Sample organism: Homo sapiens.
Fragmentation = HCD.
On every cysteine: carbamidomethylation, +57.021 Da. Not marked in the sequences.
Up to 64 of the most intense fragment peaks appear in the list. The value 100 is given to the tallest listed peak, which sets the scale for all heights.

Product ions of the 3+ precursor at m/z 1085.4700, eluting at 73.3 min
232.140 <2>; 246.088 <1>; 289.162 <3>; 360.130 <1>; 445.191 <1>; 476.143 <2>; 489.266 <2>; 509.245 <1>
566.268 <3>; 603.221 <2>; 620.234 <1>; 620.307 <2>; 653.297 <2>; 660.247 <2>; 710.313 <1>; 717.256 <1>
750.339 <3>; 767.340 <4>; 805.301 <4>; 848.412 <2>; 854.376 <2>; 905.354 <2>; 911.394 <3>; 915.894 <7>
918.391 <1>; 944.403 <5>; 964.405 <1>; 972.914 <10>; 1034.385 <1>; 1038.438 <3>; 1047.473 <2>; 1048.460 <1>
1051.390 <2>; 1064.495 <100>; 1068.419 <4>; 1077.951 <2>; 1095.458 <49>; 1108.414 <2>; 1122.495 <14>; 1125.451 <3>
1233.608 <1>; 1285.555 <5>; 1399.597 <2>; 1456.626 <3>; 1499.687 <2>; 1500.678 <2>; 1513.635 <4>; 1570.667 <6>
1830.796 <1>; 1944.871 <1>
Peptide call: [+43.0058]-MKSGNFGGSRNMGGPYGGGNYGPGGSGGSGGYGGR (near certain)
PTMs: carbamylation on the N-terminus
Monoisotopic mass: 3253.3802 Da
Explained intensity: 48%
Bonds covered: 20 of 34
Organism: Homo sapiens
Observed mass: 3253.388 Da
Fragment matches: 232.140 y2; 246.088 internal-NM; 289.162 y3; 509.245 y5; 566.268 y6; 653.297 y7; 710.313 y8; 767.340 y9; 854.376 y10; 911.394 y11; 915.894 y21(2+); 944.403 y22(2+); 964.405 y23-NH3(2+); 972.914 y23(2+); 1038.438 y24(2+); 1047.473 b10-H2O; 1048.460 b10-NH3; 1095.458 b22(2+); 1122.495 y14; 1285.555 y15; 1399.597 y16; 1456.626 y17; 1513.635 y18; 1570.667 y19; 1830.796 y21